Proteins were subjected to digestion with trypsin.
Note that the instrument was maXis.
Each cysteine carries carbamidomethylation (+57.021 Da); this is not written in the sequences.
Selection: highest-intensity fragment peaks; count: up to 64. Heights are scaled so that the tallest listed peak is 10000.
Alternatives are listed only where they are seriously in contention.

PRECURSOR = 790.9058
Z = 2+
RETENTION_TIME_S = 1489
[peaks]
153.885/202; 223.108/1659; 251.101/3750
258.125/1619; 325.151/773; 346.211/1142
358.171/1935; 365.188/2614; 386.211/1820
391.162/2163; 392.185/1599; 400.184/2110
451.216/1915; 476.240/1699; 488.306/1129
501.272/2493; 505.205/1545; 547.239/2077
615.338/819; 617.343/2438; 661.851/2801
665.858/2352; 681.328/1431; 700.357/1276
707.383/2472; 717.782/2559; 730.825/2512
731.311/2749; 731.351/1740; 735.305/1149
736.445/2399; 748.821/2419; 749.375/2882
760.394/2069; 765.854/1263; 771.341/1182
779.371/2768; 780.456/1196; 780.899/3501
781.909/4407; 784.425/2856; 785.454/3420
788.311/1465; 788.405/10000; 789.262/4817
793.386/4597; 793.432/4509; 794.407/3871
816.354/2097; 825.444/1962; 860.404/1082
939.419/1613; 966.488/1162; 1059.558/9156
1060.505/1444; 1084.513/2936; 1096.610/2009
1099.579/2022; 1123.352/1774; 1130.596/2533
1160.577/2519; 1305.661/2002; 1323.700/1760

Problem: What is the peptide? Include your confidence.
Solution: SYLSAPHHAELVEK, probability 99%

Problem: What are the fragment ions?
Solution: 1059.558: y9 | 781.909: parent-H2O++ | 251.101: b2 | 1130.596: y10 | 617.343: y5 | 665.858: y12++ | 1305.661: b12 | 825.444: y7 | 451.216: b4 | 223.108: a2 | 488.306: y4